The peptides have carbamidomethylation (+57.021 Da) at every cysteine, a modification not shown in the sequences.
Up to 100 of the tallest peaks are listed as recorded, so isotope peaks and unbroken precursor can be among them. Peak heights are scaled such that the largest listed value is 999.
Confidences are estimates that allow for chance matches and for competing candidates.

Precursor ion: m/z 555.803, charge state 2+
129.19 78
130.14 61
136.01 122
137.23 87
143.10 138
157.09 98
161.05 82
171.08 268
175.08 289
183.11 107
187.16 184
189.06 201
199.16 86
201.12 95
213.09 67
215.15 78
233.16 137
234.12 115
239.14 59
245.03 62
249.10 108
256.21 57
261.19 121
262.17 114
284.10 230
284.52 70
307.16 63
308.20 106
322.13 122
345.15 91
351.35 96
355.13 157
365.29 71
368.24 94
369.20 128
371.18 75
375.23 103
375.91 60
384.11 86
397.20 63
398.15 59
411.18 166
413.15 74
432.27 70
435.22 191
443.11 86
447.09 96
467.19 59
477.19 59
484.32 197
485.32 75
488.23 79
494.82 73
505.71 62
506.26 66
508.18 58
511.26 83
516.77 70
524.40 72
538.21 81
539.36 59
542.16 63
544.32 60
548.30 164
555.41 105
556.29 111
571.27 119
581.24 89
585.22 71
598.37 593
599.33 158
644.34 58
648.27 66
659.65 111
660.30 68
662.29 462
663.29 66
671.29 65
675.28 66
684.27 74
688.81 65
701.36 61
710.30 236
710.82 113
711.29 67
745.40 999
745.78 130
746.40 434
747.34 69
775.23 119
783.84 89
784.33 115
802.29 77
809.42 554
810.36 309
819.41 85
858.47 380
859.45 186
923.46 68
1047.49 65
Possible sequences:
  STIFNLLM(ox)R (0.99)
Modified residues: oxidation on M8; Molecular formula: C49H83N13O14S; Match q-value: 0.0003; From protein: ABC transporter related (Tery_3103, Q10ZT8); Protein positions: 484-492; Protein's organism: Trichodesmium erythraeum
Peaks accounted for:
mz,ion
157.09,y1-H2O
161.05,a2
171.08,b2-H2O
175.08,y1
189.06,b2
284.10,b3-H2O
322.13,y2
435.22,y3
548.30,y4
644.34,y5-H2O
662.29,y5
663.29,y5 M+1
809.42,y6
810.36,y6 M+1

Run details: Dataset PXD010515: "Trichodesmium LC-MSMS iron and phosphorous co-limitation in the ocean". Organism: Trichodesmium erythraeum IMS101. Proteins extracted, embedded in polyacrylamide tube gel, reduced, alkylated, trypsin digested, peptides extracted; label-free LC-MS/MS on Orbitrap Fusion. Sample details: strain: IMS101. enzyme=trypsin. Instrument = Orbitrap Fusion. Expect fragment mass errors of up to 0.5 m/z.